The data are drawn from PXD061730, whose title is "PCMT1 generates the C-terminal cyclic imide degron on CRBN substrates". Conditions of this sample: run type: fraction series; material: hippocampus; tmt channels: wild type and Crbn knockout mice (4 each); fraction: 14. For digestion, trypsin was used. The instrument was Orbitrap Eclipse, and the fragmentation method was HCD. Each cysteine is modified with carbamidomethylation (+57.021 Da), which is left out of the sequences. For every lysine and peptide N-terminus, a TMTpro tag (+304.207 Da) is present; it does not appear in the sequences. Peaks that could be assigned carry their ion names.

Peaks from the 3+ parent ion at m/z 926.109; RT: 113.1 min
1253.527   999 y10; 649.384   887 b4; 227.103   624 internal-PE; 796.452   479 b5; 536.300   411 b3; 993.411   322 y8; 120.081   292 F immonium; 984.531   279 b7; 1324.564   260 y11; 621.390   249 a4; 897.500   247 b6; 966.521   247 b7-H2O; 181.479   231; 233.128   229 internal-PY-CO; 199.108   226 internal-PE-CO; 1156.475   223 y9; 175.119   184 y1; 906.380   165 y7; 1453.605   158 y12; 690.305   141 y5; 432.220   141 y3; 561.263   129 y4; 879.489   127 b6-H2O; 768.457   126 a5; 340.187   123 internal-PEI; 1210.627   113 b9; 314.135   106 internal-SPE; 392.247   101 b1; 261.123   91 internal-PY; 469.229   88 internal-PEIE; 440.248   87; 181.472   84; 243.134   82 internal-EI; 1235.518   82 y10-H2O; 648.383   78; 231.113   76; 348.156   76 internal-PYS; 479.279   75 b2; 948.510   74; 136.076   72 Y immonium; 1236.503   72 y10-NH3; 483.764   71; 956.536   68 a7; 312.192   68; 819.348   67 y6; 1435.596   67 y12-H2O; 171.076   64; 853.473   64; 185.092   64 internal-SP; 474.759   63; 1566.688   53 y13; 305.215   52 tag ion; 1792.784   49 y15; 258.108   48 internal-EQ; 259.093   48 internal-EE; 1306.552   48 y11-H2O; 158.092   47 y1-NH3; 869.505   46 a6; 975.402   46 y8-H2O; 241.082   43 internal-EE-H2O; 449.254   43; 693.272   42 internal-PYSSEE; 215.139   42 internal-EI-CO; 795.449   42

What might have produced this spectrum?
1. SSGLFTSPEIEAPYSSEEEQER [almost certain, 99%]

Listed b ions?
b1, b2, b3, b4, b5, b6, b7 and b9.

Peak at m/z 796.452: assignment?
m/z 796.452 represents b5, namely the first 5 residues (SSGLF), charge 1+.